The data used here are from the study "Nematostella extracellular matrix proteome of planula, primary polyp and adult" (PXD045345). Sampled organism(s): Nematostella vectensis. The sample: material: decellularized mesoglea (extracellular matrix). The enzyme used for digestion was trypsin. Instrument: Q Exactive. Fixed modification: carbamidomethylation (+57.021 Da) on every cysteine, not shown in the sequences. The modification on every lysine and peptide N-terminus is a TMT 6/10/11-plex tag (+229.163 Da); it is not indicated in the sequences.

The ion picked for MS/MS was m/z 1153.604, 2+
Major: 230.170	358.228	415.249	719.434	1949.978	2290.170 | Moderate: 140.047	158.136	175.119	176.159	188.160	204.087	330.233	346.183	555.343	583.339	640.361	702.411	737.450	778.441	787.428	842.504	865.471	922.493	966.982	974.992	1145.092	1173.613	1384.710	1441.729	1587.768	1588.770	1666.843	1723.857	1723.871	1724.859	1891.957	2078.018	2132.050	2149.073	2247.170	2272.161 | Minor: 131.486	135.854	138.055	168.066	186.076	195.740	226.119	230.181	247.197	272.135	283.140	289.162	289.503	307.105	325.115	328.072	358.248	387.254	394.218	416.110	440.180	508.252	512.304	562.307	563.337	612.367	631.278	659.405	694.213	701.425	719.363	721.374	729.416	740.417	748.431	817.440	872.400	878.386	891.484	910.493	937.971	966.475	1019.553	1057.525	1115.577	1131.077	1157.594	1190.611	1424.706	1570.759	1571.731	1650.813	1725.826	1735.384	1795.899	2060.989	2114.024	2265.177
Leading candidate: unassigned
Neutral mass: 2305.193 Da